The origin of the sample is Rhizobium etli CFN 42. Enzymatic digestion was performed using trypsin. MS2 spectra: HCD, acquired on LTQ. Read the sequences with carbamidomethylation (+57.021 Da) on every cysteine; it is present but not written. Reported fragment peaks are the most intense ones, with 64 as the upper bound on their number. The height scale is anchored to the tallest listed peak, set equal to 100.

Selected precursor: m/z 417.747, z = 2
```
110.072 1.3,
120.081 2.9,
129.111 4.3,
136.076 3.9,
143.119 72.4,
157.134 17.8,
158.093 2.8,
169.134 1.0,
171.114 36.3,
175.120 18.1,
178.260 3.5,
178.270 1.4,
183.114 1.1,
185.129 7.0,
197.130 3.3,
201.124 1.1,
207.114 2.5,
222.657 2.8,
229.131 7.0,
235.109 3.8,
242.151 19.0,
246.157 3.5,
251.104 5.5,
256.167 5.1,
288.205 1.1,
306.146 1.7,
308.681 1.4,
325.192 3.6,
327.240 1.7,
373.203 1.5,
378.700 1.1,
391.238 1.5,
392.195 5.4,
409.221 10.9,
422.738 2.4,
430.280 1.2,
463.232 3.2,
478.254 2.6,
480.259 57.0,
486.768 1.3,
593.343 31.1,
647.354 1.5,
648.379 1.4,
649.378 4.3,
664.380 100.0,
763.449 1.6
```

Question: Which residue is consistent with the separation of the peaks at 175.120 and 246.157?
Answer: gap=71.037; residue=alanine (A); residue mass=71.037

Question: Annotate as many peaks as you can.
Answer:
y6 664.38
a2 143.12
y4 480.26
b2 171.11
y5 593.34
b3 242.15
y1 175.12
internal-AI-CO 157.13
y3 409.22
y2-NH3 229.13
internal-AI 185.13
y3-NH3 392.20
internal-AIA 256.17
imm. Y 136.08
internal-AY 235.11
y2 246.16
y4-NH3 463.23
y1-NH3 158.09
internal-AY-CO 207.11
internal-AYA 306.15
y7 763.45
y6-NH3 647.35

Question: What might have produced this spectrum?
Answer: AVAIAYAR
How sure: confident

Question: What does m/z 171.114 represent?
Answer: For m/z 171.114, the assignment is b2: the first 2 residues (AV), charge 1+.

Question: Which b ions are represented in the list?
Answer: b2 and b3.

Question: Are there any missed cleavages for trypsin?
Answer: No missed cleavages.